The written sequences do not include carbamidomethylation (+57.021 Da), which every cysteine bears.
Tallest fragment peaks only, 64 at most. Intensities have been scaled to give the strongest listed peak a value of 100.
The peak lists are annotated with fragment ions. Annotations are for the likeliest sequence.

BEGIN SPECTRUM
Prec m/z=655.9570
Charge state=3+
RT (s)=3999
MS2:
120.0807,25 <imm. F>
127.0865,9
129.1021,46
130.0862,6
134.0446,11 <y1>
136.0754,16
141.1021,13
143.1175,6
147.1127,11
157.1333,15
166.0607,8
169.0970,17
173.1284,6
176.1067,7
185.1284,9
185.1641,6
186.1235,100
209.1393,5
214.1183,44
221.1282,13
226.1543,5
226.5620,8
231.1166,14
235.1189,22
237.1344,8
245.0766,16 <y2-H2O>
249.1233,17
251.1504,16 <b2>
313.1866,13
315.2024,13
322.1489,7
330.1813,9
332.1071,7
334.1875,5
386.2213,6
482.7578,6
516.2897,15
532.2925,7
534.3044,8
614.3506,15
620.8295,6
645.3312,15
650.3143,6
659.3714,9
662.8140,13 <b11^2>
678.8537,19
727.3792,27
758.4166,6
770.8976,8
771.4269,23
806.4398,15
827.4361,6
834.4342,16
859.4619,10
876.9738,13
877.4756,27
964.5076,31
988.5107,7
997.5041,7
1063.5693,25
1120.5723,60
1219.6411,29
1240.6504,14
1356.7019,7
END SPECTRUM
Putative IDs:
1) LHIDKIAECEDFMTED (60%)

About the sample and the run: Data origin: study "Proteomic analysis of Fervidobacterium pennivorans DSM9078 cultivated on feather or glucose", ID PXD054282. The sample is from Fervidobacterium pennivorans DSM 9078. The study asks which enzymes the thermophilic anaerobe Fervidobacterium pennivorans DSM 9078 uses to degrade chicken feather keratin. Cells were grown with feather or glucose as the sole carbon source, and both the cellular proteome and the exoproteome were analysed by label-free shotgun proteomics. Conditions of this sample: strain: DSM 9078; genome: CP003260. enzyme=trypsin. Data acquired on Orbitrap Exploris 480.